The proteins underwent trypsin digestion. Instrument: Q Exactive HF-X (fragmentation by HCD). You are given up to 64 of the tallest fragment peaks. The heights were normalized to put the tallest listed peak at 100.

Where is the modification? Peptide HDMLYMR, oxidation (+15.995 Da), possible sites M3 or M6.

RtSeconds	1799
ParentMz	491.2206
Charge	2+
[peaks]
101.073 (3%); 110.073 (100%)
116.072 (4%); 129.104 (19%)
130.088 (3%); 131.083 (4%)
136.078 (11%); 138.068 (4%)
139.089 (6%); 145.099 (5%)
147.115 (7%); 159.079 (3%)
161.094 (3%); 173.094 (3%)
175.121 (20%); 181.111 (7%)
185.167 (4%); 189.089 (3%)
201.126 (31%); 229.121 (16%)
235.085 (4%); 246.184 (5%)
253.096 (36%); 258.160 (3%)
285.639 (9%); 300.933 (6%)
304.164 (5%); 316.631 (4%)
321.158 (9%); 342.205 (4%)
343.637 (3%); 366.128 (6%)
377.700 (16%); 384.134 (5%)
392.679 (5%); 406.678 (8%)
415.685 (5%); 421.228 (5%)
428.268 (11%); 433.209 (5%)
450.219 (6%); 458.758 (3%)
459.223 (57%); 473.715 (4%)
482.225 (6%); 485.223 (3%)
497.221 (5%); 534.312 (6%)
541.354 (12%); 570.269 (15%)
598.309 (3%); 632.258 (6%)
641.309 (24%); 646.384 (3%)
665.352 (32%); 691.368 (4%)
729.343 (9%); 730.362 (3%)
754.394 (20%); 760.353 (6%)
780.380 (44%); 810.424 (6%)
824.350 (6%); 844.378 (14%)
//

The modification is on M6: HDMLYM(ox)R. ion(s): b3 at 384.134, b4 at 497.221 and y4 at 598.309 | fits: M6 | does not fit: M3.

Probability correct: 90%
Ion assignments: imm. H = 110.073; imm. Y = 136.078; y1 = 175.121; b2-H2O = 235.085; b2 = 253.096; y2-CH4SO = 258.160; b3-H2O = 366.128; b3 = 384.134; precursor-CH4SO++ = 459.223; y3 = 485.223; b4 = 497.221; y4-CH4SO = 534.312; y4 = 598.309; y5-CH4SO = 665.352; y5 = 729.343; y6-CH4SO = 780.380; y6 = 844.378